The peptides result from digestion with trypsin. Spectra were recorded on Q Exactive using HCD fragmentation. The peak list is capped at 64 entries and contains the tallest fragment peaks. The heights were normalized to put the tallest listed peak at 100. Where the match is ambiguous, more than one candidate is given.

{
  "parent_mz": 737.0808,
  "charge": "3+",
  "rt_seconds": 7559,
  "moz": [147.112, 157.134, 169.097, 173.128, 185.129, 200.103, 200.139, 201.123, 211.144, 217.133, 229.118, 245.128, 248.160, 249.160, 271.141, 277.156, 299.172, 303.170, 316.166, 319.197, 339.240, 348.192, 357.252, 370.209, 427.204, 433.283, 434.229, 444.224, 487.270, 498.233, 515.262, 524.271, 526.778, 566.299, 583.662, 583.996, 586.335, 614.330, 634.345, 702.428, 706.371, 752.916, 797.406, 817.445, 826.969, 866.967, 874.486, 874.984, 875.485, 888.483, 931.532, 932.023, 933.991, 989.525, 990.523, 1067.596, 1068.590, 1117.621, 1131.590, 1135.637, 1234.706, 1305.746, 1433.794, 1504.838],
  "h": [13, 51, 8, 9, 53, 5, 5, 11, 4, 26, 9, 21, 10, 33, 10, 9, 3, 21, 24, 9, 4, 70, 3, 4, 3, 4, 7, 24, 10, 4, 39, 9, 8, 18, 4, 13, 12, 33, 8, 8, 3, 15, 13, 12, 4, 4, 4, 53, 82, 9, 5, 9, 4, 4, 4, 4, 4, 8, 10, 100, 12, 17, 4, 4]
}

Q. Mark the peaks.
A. [(1135.64, "y10"), (875.49, "y16²⁺ iso1"), (348.19, "b3"), (874.98, "y16²⁺"), (185.13, "b2"), (157.13, "a2"), (515.26, "internal-PFAQA"), (249.16, "internal-IY-CO"), (614.33, "internal-PFAQAV"), (217.13, "internal-PF-CO"), (316.17, "internal-PFA"), (444.22, "internal-PFAQ"), (245.13, "internal-PF"), (1305.75, "y12"), (752.92, "y14²⁺"), (797.41, "y7"), (147.11, "y1"), (817.45, "y15-H2O²⁺"), (1234.71, "y11"), (201.12, "internal-SI"), (248.16, "y2"), (271.14, "internal-AQA"), (229.12, "internal-ID"), (319.20, "y3"), (173.13, "internal-SI-CO"), (277.16, "internal-IY"), (634.35, "y6"), (1117.62, "y10-H2O"), (434.23, "y4"), (931.53, "y17²⁺"), (200.10, "internal-AQ"), (1504.84, "y14"), (370.21, "internal-AQAV"), (211.14, "internal-IP"), (1433.79, "y13"), (339.24, "internal-PLK"), (299.17, "internal-QAV")]

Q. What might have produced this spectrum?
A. AIYIPFAQAVPLKYSIDATK
Confidence: 0.99
Close rivals: none

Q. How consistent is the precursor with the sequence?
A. The deviation from the calculated m/z of 737.0804 is +0.5 ppm.

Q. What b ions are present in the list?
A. b2 and b3.

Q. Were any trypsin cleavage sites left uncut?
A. Missed cleavage count: 1; located after K13.